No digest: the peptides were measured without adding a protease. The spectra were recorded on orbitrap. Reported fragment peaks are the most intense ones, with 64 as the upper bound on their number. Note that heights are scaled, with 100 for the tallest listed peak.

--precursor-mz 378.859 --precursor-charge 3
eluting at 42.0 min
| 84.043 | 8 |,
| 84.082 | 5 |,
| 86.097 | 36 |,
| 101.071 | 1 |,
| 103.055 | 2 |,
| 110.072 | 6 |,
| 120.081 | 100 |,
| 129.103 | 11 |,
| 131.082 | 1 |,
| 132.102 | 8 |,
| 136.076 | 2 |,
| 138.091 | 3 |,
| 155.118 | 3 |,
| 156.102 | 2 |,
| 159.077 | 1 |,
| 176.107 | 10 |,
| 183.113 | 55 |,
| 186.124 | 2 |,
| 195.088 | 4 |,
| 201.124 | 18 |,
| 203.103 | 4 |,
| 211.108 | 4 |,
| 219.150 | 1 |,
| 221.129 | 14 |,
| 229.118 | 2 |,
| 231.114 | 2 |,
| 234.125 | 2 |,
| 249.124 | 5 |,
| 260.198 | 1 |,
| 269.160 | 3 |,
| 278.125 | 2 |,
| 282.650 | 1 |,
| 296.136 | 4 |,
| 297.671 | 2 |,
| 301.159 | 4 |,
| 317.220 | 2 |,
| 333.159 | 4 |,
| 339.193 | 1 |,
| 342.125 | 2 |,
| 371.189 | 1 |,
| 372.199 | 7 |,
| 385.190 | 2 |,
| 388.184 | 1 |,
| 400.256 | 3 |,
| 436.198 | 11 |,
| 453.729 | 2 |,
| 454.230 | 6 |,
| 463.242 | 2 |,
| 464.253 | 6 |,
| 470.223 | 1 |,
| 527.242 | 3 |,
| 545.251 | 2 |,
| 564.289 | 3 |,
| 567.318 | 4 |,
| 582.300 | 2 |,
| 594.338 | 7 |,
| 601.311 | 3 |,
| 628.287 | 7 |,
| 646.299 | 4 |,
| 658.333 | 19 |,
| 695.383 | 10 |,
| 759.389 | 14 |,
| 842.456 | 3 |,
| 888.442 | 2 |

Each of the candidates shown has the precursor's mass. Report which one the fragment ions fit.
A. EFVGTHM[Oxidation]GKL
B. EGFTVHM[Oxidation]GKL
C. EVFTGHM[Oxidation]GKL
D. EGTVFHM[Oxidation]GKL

C (EVFTGHM[Oxidation]GKL). Counting the matched b and y ions gives 7 for A, 6 for B, 10 for C and 6 for D.

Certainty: 99%
What each peak is: y1 = 132.10, y2 = 260.20, y3 = 317.22, y4 = 464.25, y5 = 601.31, y5(2+) = 301.16, y6 = 658.33, y7 = 759.39, y8(2+) = 453.73, b2 = 229.12, y4-CH4SO = 400.26, y5-CH4SO(2+) = 269.16, y6-CH4SO = 594.34, y7-CH4SO = 695.38, y7-H2O(2+) = 371.19, y8-CH4SO = 842.46, y8-H2O = 888.44, b2-H2O = 211.11, a2 = 201.12, internal TG-CO = 131.08, internal TG = 159.08, internal GK = 186.12, internal GH = 195.09, internal FT-CO = 221.13, internal FT-H2O = 231.11, internal FT = 249.12, internal TGH-H2O = 278.13, internal TGH = 296.14, internal M[Oxidation]GK = 333.16, internal GHM[Oxidation] = 342.13, immonium K-NH3 = 84.08, immonium L/I = 86.10, immonium H = 110.07, immonium F = 120.08